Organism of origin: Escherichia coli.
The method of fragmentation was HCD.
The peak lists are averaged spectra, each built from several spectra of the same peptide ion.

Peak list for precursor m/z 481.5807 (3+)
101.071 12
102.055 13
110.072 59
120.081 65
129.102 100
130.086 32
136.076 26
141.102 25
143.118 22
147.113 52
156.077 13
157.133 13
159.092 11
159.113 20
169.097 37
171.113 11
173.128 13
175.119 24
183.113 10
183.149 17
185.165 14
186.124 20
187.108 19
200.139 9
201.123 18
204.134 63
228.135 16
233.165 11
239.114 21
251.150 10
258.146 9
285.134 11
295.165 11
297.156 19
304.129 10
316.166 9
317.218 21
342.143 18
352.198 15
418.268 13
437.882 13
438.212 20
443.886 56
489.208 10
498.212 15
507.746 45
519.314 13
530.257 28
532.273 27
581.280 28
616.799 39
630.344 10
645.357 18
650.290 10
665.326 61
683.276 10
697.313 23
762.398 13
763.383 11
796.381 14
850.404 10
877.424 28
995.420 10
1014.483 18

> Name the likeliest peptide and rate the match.
* LPAFHDDQTTLGK - 99%

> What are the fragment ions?
immonium Q = 101.071 | immonium H = 110.072 | immonium F = 120.081 | y1-H2O+ = 129.102 | y1-NH3+ = 130.086 | internal-PA-CO = 141.102 | internal-LG-CO = 143.118 | y1+ = 147.113 | y3++ = 159.113 | internal-PA = 169.097 | internal-LG = 171.113 | a2+ = 183.149 | y2-H2O+ = 186.124 | y2-NH3+ = 187.108 | y4-NH3++ = 201.123 | y2+ = 204.134 | internal-FH = 285.134 | internal-PAF = 316.166 | y3+ = 317.218 | y4+ = 418.268 | y12+++ = 443.886 | y9++ = 507.746 | y5+ = 519.314 | y10++ = 581.280 | y11++ = 616.799 | y6-NH3+ = 630.344 | y12++ = 665.326 | internal-PAFHDD = 683.276 | y7+ = 762.398 | y8+ = 877.424 | y9+ = 1014.483